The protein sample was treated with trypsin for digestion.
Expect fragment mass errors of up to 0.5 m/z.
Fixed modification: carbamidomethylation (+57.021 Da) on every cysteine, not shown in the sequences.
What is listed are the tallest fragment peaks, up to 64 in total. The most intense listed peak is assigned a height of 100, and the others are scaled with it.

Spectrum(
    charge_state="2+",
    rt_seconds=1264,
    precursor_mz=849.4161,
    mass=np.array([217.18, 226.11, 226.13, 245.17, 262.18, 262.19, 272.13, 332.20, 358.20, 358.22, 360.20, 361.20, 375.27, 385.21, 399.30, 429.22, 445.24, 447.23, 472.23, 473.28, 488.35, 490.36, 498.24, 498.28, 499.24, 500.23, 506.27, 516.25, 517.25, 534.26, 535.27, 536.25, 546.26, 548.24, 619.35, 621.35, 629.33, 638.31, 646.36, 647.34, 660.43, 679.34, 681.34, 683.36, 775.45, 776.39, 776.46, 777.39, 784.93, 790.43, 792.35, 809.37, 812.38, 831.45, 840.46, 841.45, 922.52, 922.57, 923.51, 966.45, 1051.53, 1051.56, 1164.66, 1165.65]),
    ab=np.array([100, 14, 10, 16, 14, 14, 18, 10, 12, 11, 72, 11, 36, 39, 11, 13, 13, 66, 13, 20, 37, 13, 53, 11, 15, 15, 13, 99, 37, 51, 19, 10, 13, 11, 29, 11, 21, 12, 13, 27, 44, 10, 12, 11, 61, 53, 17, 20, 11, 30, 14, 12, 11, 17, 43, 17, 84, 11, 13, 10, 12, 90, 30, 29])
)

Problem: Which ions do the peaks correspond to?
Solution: 217.18 [a2], 245.17 [b2], 262.19 [y2], 332.20 [a3], 358.20 [y3-NH3], 360.20 [b3], 361.20 [b3+i], 375.27 [y3], 429.22 [b4-H2O], 447.23 [b4], 488.35 [y4], 506.27 [a5], 516.25 [b5-H2O], 517.25 [b5-H2O+i], 534.26 [b5], 535.27 [b5+i], 619.35 [a6], 629.33 [b6-H2O], 647.34 [b6], 660.43 [y6], 775.45 [y7], 840.46 [parent-H2O^2], 922.52 [y8], 1051.56 [y9], 1164.66 [y10]

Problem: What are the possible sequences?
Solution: MIDSSLEFDTALIDK 99%

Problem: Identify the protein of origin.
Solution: Vacuole transporter chaperone complex subunit 5 (VTC5, P38966), residues 253 to 267.

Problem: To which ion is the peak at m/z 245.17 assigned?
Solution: The peak at m/z 245.17 is b2: the first 2 residues (MI), charge 1+.